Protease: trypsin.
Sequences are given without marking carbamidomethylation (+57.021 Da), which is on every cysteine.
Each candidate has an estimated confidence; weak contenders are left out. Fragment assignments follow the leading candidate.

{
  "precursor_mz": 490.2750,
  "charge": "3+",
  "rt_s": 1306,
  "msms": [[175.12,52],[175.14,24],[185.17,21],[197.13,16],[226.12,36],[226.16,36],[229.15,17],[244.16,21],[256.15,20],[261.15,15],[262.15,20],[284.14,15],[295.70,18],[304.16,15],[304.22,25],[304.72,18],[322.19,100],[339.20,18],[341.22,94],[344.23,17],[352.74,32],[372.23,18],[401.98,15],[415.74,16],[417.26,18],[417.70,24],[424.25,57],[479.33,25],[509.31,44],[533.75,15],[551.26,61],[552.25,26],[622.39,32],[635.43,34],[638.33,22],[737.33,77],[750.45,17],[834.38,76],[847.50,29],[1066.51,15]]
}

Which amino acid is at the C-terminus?
That is arginine (R).

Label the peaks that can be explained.
322.19 -> y2, 737.33 -> y5, 834.38 -> y6, 551.26 -> y4, 175.12 -> y1, 226.16 -> b2, 635.43 -> b6, 417.70 -> y6^2+

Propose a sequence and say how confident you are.
KPKPALPWNDFR - 0.99